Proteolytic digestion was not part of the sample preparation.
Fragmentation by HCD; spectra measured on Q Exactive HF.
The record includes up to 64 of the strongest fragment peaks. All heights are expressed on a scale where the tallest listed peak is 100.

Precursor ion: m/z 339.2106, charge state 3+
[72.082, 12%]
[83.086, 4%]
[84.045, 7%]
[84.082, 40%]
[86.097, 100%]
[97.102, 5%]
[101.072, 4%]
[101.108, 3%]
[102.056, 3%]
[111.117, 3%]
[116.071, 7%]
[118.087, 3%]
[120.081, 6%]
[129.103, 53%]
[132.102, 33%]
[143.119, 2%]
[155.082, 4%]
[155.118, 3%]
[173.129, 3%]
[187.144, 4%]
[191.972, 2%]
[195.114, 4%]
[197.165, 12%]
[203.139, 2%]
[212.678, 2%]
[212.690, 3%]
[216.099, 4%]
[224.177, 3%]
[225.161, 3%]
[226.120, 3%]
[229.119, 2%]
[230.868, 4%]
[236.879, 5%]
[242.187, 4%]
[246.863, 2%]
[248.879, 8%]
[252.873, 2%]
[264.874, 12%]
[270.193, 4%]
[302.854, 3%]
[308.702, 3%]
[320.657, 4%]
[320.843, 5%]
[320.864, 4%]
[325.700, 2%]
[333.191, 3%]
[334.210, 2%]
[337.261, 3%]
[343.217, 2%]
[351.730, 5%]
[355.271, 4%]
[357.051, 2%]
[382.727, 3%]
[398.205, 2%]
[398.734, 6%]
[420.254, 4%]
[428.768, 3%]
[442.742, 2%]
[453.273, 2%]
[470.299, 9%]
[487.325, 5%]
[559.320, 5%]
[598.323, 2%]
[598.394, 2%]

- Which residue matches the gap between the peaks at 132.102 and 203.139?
  Delta = 71.037; match: alanine (A) (residue mass 71.037).

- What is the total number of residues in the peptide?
  Length: 9 residues.

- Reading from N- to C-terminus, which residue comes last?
  L/I, leucine or isoleucine.

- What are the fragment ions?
  132.102 y1; 203.139 y2; 242.187 b2; 355.271 b3; 470.299 b4; 598.394 b5; 343.217 b6(2+); 224.177 b2-H2O; 225.161 b2-NH3; 337.261 b3-H2O; 453.273 b4-NH3; 334.210 b6-H2O(2+); 398.734 b7-NH3(2+); 101.108 a1; 84.045 imm. Q-NH3; 84.082 imm. K-NH3; 86.097 imm. L/I; 101.072 imm. Q

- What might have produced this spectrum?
  KILDKSQAL, probability 99%

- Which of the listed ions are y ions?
  y1 and y2.

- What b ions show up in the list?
  b2, b3, b4, b5 and b6.

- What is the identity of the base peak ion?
  That peak, m/z 86.097, is imm. L/I: the immonium ion of leucine or isoleucine.

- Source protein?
  Zinc finger protein 639 (ZNF639, Q9UID6), residues 177 to 185.